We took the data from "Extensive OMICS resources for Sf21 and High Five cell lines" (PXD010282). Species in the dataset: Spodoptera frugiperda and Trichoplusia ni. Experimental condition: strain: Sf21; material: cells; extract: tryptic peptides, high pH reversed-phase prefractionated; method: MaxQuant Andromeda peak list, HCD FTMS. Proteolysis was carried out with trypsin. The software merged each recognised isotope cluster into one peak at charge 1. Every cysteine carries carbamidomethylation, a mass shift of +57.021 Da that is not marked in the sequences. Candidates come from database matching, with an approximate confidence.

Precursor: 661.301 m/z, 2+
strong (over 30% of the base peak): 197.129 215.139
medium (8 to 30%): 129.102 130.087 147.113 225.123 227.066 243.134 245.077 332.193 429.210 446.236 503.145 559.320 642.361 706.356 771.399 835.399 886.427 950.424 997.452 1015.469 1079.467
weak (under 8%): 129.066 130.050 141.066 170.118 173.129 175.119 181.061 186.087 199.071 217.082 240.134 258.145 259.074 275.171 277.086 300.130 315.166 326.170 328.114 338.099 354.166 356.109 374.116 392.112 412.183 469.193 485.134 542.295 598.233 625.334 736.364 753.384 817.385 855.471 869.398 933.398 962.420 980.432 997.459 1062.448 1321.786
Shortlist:
1. ELEDEM[Oxidation]LNGQK | secure, 99%
Molecular formula: C53H88N14O23S; Theoretical neutral mass: 1320.5867 Da; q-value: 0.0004; Order not fixed by the main ion series: E1-L2
Assignments: y(1) (147.113); y(2) (275.171); y(3) (332.193); y(4) (446.236); y(5) (559.320); y(6) (706.356); y(7) (835.399); y(8) (950.424); y(9) (1079.467); b(2) (243.134); y(1)-18 (129.102); y(1)-17 (130.087); y(2)-17 (258.145); y(3)-17 (315.166); y(4)-17 (429.210); y(5)-17 (542.295); y(6)-64 (642.361); y(7)-64 (771.399); y(7)-18 (817.385); y(8)-64 (886.427); y(8)-17 (933.398); y(9)-64 (1015.469); y(9)-17 (1062.448); b(2)-18 (225.123); b(3)-18 (354.166); b(4)-18 (469.193); b(5)-18 (598.233); a(2) (215.139); internal GQ (186.087); internal ED-28 (217.082); internal ED-18 (227.066); internal ED (245.077); internal EM[Oxidation]-18 (259.074); internal EM[Oxidation] (277.086); internal NGQ (300.130); internal DEM[Oxidation] (392.112)